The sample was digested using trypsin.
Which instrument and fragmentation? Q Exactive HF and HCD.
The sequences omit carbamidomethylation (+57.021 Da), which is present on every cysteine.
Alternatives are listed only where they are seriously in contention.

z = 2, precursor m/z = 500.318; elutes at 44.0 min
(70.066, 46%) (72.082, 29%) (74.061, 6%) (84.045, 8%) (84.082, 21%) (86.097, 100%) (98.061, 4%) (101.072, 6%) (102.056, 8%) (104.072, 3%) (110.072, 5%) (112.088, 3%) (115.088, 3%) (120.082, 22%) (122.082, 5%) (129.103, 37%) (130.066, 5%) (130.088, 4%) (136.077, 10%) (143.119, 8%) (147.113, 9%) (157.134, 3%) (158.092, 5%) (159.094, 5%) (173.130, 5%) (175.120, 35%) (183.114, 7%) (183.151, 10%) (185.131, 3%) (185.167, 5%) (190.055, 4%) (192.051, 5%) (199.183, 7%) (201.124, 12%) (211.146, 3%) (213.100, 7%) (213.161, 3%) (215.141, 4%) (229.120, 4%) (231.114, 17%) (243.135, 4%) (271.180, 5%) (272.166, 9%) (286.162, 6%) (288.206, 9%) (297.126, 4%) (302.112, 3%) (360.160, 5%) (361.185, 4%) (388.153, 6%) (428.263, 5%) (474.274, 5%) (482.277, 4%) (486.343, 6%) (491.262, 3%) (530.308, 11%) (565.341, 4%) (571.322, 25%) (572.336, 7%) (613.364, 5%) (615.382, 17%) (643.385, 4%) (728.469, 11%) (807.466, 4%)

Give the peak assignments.
* 175.12 = y1+ +R
* 288.21 = y2+ +L
* 486.34 = y4+ +VV
* 615.38 = y5+ +E
* 728.47 = y6+ +I
* 272.17 = b3+ +TGL
* 613.36 = b6+ +IEV
* 158.09 = y1-NH3+
* 271.18 = y2-NH3+
* 74.06 = a1+
* 72.08 = imm. V
* 84.05 = imm. E-H2O
* 86.10 = imm. L/I
* 102.06 = imm. E
* 112.09 = imm. R-NH3

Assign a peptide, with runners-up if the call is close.
TGLIEVVLR (0.99)

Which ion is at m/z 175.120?
m/z 175.120, ion y1+, the last residue (R), charge 1+.